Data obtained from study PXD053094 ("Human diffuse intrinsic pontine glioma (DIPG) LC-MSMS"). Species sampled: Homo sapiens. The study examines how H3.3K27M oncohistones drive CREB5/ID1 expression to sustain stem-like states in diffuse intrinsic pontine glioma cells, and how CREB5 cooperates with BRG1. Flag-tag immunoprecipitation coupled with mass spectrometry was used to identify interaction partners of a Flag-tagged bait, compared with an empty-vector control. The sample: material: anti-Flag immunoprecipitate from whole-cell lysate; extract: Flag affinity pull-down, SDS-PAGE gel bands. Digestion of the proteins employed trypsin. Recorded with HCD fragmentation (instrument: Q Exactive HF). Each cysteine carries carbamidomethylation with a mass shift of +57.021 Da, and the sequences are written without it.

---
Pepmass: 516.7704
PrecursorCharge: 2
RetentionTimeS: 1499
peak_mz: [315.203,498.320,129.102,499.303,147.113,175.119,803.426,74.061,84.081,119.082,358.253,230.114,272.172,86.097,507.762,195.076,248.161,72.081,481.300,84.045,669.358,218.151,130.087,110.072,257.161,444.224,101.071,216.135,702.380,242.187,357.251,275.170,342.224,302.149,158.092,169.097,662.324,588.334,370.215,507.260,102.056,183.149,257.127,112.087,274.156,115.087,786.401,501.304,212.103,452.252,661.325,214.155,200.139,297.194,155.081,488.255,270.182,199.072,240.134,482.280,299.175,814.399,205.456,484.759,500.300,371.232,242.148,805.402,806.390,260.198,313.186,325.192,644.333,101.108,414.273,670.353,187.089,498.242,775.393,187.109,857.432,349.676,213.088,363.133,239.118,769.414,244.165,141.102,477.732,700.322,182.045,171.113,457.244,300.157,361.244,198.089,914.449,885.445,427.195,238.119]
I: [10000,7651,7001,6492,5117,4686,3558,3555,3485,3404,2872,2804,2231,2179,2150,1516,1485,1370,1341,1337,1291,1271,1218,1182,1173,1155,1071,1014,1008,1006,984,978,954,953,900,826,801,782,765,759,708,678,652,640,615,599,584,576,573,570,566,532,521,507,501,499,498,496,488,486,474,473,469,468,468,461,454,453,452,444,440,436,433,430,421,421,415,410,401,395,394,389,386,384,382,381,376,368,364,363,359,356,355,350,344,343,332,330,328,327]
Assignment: TQTNSSVPAK
Estimated confidence: 99%
Mods: none; Molecular formula: C42H73N13O17; Calculated monoisotopic mass: 1031.5247 Da; Precursor mass error: +1.5 ppm; Backbone bonds with an ion: 8 of 9; Protein match: Cyclic AMP-dependent transcription factor ATF-6 alpha (ATF6, P18850); Precursor neutral mass: 1031.526 Da; Order not fixed by the main ion series: T1-Q2
Ions assigned: [(147.113, "y1"), (218.151, "y2"), (315.203, "y3"), (414.273, "y4"), (501.304, "y5"), (588.334, "y6"), (702.380, "y7"), (803.426, "y8"), (230.114, "b2"), (129.102, "y1-H2O"), (130.087, "y1-NH3"), (200.139, "y2-H2O"), (297.194, "y3-H2O"), (242.148, "y5-H2O++"), (786.401, "y8-NH3"), (457.244, "y9-H2O++"), (212.103, "b2-H2O"), (213.088, "b2-NH3"), (427.195, "b4-H2O"), (700.322, "b7-H2O"), (74.061, "a1"), (507.762, "parent-H2O++"), (72.081, "V immonium"), (84.045, "Q-NH3 immonium"), (84.081, "K-NH3 immonium"), (101.071, "Q immonium"), (101.108, "K immonium")]